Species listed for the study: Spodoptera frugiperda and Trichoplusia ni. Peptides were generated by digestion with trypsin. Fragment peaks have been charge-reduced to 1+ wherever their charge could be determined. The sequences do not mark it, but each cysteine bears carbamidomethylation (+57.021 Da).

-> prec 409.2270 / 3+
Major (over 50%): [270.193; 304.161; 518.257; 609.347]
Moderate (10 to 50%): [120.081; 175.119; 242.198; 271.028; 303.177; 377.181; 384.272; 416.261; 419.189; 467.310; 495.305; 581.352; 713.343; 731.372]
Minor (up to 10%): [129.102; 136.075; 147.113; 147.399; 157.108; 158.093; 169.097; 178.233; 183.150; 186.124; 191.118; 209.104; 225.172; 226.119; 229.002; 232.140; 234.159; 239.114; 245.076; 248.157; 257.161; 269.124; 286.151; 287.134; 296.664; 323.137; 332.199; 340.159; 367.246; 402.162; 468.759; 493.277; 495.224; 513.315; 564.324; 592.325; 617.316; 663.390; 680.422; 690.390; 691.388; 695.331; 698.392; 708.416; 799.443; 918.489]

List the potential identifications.
RIPQNVVDER
Estimated confidence: 0.99

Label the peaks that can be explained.
y_2 at 304.16, b_5 at 609.35, y_4 at 518.26, b_2 at 270.19, b_4 at 495.31, y_3 at 419.19, y_1 at 175.12, a_5 at 581.35, a_2 at 242.20, y_6 at 731.37, a_4 at 467.31, b_5-NH3 at 592.33, a_6 at 680.42, y_2-H2O at 286.15, b_4^2+ at 248.16, int. PQ at 226.12, y_1-NH3 at 158.09, b_6-NH3 at 691.39, b_6 at 708.42, y_1-H2O at 157.11, y_3-NH3 at 402.16, b_3 at 367.25, y_2-NH3 at 287.13, b_5-NH3^2+ at 296.66, int. DE at 245.08

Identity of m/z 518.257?
m/z 518.257 is y_4: the last 4 residues (VDER), charge 1+.

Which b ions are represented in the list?
b2, b3, b4, b5 and b6.

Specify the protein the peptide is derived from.
Cytochrome b-c1 complex subunit 7 (LOC113502006, A0A7E5WG99, Trichoplusia ni), residues 46 to 55.